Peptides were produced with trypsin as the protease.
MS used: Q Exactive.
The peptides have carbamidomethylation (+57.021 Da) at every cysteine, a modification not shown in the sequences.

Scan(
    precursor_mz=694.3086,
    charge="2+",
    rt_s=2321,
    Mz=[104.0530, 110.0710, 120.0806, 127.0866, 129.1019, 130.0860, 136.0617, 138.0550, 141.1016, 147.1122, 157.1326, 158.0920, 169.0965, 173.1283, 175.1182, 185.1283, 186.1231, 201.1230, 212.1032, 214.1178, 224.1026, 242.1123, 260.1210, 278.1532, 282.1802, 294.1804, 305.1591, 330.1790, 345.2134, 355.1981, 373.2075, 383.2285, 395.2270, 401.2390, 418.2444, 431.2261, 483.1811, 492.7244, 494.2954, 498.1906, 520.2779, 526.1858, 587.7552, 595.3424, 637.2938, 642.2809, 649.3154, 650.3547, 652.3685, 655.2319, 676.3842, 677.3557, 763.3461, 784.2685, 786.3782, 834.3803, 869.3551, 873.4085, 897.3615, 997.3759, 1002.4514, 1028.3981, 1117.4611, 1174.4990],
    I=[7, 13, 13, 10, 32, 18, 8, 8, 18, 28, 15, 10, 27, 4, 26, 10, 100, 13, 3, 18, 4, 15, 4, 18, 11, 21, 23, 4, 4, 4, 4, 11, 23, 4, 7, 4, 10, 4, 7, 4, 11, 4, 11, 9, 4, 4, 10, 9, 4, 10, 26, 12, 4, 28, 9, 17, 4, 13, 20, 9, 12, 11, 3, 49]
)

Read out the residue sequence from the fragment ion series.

Precursor at m/z 694.3086 and 2+, hence neutral mass 1386.603 Da.

Here is the y series, read from the C-terminus and starting from water plus a proton (19.018):
y1 147.1122: +128.0944 = K
y2 278.1532: +131.0410 = M
y4 520.2779: +242.1247 = a gap that fits E + L/I, or K + N (order open)
y5 649.3154: +129.0375 = E
y6 786.3782: +137.0628 = H
y7 873.4085: +87.0303 = S
y8 1002.4514: +129.0429 = E
y10 1174.4990: +172.0476 = a gap that fits D + G (order open)
Subtracting the last y ion from MH+: 213.11 = a gap that fits G + R, or N + V (order open)

b ions: N-terminus first, starting mass one proton (1.007):
b2 214.1178: +213.1105 = a gap that fits G + R, or N + V (order open)
b? 997.3759: +783.2581 = residues left unassigned
Gap from the last b ion to MH+ - H2O: 372.22 = residues left unassigned

The complement of y 520.2779 lies 129.04 from b 997.3759: E
The complement of y 278.1532 lies 113.09 from b 997.3759: L/I

The steps fix [gap 213.1105][gap 172.0476]ESHEELMK, where a mass stands for residues that they leave open. Any L could be I.

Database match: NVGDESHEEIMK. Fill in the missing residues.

213.1105 Da is NV, whose residues add up to 213.111.
172.0476 Da is GD, whose residues add up to 172.048.
Its calculated mass is 1386.609 Da, and the precursor gives 1386.603.

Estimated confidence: 99%
Assigned peaks: 104.05 imm(M), 110.07 imm(H), 129.10 y1-H2O, 130.09 y1-NH3, 147.11 y1, 186.12 a2, 214.12 b2, 278.15 y2, 483.18 int. ESHE, 492.72 y8-H2O++, 520.28 y4, 587.76 y10++, 637.29 y11++, 649.32 y5, 786.38 y6, 873.41 y7, 997.38 b9, 1002.45 y8, 1174.50 y10